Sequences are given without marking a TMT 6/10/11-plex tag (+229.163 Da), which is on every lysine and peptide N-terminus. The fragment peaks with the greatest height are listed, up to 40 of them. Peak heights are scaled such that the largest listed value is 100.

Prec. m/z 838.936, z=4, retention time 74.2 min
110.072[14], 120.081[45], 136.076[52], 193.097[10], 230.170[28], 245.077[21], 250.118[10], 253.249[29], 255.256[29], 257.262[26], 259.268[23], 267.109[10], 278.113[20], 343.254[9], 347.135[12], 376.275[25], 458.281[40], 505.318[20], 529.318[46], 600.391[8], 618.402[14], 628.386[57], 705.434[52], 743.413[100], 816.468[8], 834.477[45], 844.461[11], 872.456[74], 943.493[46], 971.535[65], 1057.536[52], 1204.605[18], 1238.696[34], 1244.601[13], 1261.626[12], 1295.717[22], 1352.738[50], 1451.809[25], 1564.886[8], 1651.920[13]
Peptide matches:
1) LDAVDEANFGYNYSLVGGPGLHESLEK (confidence 0.99)
Modifications: only the fixed ones
Molecular formula: C145[13C]8H232N34[15N]2O48
Calculated monoisotopic mass: 3351.7029 Da
Bonds covered: 22 of 26
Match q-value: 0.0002
Assignments:
743.413 b5
872.456 b6
971.535 y6
628.386 b4
705.434 y4
1057.536 b8
136.076 Imm-Y
1352.738 y11
943.493 b7
529.318 b3
120.081 Imm-F
834.477 y5
458.281 b2
1238.696 y9
230.170 intact tag
1451.809 y12
376.275 y1
1295.717 y10
245.077 internal-DE
505.318 y2
278.113 internal-YN
1204.605 b9
618.402 y3
110.072 Imm-H
1244.601 b10-NH3
1651.920 y14
1261.626 b10
844.461 a6
267.109 internal-HE
250.118 internal-YN-CO
343.254 b1
816.468 y5-H2O
1564.886 y13
600.391 y3-H2O

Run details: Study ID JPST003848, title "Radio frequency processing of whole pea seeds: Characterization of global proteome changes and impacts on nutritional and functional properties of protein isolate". The biological material was derived from Lathyrus oleraceus subsp. oleraceus. Conditions of this sample: material: seed protein isolate. Enzymatic digestion was performed using trypsin. Data acquired on Q Exactive.